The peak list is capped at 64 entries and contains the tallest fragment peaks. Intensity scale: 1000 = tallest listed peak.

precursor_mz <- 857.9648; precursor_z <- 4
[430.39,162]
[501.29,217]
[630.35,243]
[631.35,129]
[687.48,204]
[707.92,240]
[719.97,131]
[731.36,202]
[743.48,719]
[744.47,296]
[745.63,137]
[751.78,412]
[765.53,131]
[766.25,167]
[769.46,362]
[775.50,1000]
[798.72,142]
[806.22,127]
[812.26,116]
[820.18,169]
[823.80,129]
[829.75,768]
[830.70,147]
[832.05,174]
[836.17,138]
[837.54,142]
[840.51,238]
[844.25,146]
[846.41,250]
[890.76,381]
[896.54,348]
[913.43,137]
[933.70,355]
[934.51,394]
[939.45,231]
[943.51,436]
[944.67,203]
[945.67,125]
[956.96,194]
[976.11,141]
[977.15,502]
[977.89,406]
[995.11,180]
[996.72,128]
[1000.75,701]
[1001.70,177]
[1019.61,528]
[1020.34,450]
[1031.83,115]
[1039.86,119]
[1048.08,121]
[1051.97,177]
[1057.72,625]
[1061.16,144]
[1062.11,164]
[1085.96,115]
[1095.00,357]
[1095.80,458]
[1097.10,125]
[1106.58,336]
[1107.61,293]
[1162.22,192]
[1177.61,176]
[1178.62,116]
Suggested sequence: M(ox)KDVLQITPHEIKDTLIEMAYSLIEAGLIK
Reliability: very likely
Elemental formula: C154H258N36O47S2; Mass error: -1.3 ppm; Bonds covered: 11 of 29; Measured neutral mass: 3427.830 Da; Order not shown by the fragments: M1-Q6, T8-I17, E18-M19, S22-L23, L28-K30
Annotation: 430.39 y4+, 501.29 y5+, 630.35 y6+, 631.35 y6+ isotope, 707.92 y19+++ or b18+++, 731.36 b6+, 743.48 y7+, 744.47 y7+ isotope, 829.75 b21+++, 844.25 b7+, 943.51 y9+, 944.67 y9+ isotope, 977.15 b25+++, 996.72 b17++, 1000.75 b26+++, 1019.61 b27+++, 1061.16 b18++ or y19++, 1095.00 b29+++ or y29+++, 1106.58 y10+, 1107.61 y10+ isotope, 1162.22 b20++, 1177.61 y11+, 1178.62 y11+ isotope

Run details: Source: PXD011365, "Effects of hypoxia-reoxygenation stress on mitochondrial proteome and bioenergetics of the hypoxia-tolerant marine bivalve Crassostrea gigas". Sample source (organism): Magallana gigas. Conditions of this sample: material: gill mitochondria; extract: phosphoprotein-enriched mitochondrial proteins. Protease for the digest: trypsin. Fragment tolerance: 0.5 m/z.